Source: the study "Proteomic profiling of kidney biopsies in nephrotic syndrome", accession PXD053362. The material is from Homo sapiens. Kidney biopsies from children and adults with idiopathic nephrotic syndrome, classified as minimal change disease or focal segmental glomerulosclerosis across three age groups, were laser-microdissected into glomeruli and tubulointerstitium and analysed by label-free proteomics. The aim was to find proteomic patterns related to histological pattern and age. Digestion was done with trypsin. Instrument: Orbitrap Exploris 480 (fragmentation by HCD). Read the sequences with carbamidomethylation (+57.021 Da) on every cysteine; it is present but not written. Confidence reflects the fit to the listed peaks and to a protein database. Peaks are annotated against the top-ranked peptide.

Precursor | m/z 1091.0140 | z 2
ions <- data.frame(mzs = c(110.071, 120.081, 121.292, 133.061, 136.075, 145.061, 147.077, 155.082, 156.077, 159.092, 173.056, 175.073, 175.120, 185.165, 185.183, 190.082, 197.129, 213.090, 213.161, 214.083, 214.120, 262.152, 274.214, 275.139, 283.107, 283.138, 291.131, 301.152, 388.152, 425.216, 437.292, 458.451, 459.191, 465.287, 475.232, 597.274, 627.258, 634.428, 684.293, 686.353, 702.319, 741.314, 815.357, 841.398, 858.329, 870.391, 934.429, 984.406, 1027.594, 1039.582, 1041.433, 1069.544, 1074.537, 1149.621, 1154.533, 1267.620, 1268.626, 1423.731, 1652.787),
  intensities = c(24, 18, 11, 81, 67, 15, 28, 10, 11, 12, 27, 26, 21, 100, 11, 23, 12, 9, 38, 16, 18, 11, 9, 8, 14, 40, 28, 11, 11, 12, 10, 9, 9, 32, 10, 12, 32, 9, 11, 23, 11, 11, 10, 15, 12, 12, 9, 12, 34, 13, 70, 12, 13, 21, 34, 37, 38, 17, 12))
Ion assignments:
y1: 175.120
y2: 262.152
y3: 425.216
y5: 597.274
y6: 684.293
y7: 870.391
y8: 984.406
y9: 1041.433
y10: 1154.533
y11: 1267.620
y13: 1423.731
y15: 1652.787
b2: 214.120
b3: 301.152
b8: 815.357
b3-H2O: 283.138
b6-NH3: 627.258
b7-NH3: 741.314
immonium Y: 136.075
immonium W: 159.092
y11 iso1: 1268.626
Best hit: VNSLDDNGVLIGNWSGDYSR
Est. probability: 99%
Lower-ranked matches: none found
Formula: C93H141N27O34 | Calculated mass: 2180.0134 Da | Organism: Homo sapiens | Precursor neutral mass: 2180.013 Da | Specificity: one end was not made by the enzyme